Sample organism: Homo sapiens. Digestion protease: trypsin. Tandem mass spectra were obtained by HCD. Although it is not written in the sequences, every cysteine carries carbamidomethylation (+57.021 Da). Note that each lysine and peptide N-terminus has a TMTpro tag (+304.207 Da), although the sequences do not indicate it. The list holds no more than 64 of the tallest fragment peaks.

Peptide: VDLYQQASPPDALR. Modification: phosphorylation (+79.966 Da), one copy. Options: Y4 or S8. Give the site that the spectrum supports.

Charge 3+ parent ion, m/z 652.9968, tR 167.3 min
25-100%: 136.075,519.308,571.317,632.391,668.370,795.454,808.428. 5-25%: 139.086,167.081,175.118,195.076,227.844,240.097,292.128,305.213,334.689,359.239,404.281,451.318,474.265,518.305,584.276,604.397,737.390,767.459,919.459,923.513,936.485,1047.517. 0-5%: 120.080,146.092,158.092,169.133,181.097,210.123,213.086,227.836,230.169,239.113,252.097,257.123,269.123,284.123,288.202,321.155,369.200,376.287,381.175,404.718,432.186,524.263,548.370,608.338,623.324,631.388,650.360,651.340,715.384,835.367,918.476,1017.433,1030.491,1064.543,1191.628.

Answer: S8 (VDLYQQAS[+79.9663]PPDALR). When tested against b4 at 795.454, y7 at 835.367 and b5 at 923.513, the placement at S8 holds and the placement at Y4 does not.

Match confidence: firm
Ion assignments: imm(Y) at 136.075, y1-NH3 at 158.092, y1 at 175.118, int PD at 213.086, int QQ at 257.123, int PDA at 284.123, y2 at 288.202, int YQ at 292.128, whole tag at 305.213, y6^2 at 334.689, y3 at 359.239, y7-H3PO4^2 at 369.200, a1 at 376.287, int PPDA at 381.175, b1 at 404.281, y8-H3PO4^2 at 404.718, y4 at 474.265, b2 at 519.308, y5 at 571.317, a3 at 604.397, b3 at 632.391, y6-H2O at 650.360, y6-NH3 at 651.340, y6 at 668.370, y7-H3PO4 at 737.390, a4 at 767.459, b4 at 795.454, y8-H3PO4 at 808.428, y7 at 835.367, b5 at 923.513, y9-H3PO4 at 936.485, y9-NH3 at 1017.433, y10-H3PO4 at 1064.543, b8-H3PO4 at 1191.628